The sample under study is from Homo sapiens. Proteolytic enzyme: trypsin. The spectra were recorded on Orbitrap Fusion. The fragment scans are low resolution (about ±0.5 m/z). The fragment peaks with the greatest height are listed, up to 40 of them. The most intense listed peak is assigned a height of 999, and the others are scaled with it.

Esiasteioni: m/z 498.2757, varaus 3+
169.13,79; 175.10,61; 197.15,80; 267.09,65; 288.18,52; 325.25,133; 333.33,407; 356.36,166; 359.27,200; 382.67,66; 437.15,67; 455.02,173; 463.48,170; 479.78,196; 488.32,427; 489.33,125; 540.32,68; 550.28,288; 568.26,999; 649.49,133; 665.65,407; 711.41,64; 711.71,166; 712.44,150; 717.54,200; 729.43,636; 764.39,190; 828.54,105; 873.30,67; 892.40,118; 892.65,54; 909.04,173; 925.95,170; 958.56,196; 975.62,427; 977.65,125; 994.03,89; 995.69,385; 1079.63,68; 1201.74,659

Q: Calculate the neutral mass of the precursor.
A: It comes to 1491.805 Da, via (m/z − 1.00728) × 3.

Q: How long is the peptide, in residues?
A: 13 amino acid residues.

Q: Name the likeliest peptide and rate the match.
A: HETSLPVQLEALR (secure, 99%)

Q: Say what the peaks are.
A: y1 (175.10) | b2 (267.09) | y2 (288.18) | b6++ (333.33) | y6-H2O++ (356.36) | y3 (359.27) | b7++ (382.67) | b4-H2O (437.15) | y8++ (463.48) | y4 (488.32) | y4 13C (489.33) | a5 (540.32) | b5-H2O (550.28) | b5 (568.26) | y6-H2O (711.41) | y6-NH3 (712.44) | y6 (729.43) | b7 (764.39) | y7 (828.54) | b8 (892.40)

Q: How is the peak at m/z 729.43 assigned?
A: mz=729.43; ion=y6; description=the last 6 residues (QLEALR), charge 1+